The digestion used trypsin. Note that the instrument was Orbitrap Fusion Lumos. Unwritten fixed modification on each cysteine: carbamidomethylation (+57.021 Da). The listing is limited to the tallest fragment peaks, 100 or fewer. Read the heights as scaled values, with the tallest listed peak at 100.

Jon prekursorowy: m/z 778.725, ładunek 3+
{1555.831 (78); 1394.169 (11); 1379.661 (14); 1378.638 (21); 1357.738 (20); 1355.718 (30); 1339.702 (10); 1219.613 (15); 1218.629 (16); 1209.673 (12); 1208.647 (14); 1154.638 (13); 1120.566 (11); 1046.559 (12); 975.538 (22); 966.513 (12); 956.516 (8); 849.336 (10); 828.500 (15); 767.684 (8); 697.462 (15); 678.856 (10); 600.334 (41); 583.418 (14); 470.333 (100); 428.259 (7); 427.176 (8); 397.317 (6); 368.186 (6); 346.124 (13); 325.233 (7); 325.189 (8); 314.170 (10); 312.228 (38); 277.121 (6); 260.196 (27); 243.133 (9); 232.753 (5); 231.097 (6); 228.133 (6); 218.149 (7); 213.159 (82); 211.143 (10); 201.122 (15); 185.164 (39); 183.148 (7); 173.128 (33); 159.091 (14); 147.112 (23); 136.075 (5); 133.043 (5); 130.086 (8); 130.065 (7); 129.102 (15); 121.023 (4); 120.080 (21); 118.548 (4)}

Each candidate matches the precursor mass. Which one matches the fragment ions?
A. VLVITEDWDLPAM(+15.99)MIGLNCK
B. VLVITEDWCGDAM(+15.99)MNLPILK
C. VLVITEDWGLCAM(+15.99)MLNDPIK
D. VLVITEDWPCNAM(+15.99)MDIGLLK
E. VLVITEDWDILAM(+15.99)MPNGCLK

Chosen: B (VLVITEDWCGDAM(+15.99)MNLPILK). b and y ions with a match: 5 for A, 13 for B, 6 for C, 6 for D and 6 for E.

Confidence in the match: 98%
What each peak is: 147.112: y1 +K; 260.196: y2 +L; 470.333: y4 +PI; 583.418: y5 +L; 697.462: y6 +N; 828.500: y7 +M; 975.538: y8 +M(+15.99); 1046.559: y9 +A; 1218.629: y11 +GD; 1378.638: y12 +C; 213.159: b2 +VL; 312.228: b3 +V; 956.516: b8; 129.102: y1-18; 130.086: y1-17; 185.164: a2; 183.148: int. LP-28; 211.143: int. LP; 228.133: int. NL; 231.097: int. TE; 325.189: int. NLP; 346.124: int. TED; 133.043: immonium C(cam); 159.091: immonium W